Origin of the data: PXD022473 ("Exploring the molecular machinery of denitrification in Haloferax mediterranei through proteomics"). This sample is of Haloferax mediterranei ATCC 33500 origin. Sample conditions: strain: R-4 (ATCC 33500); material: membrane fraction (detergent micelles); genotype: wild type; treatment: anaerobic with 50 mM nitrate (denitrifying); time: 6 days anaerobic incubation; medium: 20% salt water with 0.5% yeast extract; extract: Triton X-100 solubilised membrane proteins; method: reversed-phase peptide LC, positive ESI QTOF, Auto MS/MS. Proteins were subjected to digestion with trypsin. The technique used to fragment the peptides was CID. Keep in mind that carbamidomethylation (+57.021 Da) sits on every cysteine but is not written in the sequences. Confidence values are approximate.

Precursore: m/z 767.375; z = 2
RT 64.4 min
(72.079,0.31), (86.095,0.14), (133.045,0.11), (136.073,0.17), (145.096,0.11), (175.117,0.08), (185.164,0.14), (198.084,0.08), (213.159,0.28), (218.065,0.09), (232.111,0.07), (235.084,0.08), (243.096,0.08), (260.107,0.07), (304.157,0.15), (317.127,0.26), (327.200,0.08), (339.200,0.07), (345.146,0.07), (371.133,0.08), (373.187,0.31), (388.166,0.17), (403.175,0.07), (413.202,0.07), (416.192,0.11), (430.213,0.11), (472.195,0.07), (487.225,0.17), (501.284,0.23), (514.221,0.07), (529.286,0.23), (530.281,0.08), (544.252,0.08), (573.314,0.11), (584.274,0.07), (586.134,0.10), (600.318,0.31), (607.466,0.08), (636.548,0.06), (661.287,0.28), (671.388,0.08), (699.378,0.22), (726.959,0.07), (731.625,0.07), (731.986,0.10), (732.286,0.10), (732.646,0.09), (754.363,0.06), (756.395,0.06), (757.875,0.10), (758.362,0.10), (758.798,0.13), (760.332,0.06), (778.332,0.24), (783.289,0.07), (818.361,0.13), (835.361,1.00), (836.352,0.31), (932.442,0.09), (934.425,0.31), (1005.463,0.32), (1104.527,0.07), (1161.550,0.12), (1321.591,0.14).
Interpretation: LVCGVAVGPFDDER, 0.99
Explained intensity: 66%
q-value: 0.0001
Protein: Inosine-5'-monophosphate dehydrogenase (guaB, I3R435)
Residues: 232-245
Taxon: Haloferax mediterranei
Measured neutral mass: 1532.735 Da
Annotation: 175.117: y1 +R; 304.157: y2 +E; 778.332: y6; 835.361: y7 +G; 934.425: y8 +V; 1005.463: y9 +A; 1104.527: y10 +V; 1161.550: y11 +G; 1321.591: y12 +C; 661.287: y12++; 213.159: b2 +LV; 373.187: b3 +C; 430.213: b4 +G; 529.286: b5 +V; 600.318: b6 +A; 699.378: b7 +V; 756.395: b8 +G; 760.332: y6-H2O; 544.252: y10-NH3++; 185.164: a2; 501.284: a5; 671.388: a7; 758.362: precursor-H2O++; 232.111: int. VC-CO; 260.107: int. VC; 317.127: int. VCG; 327.200: int. GVAV; 388.166: int. CGVA; 416.192: int. VCGV; 72.079: imm. V; 86.095: imm. L/I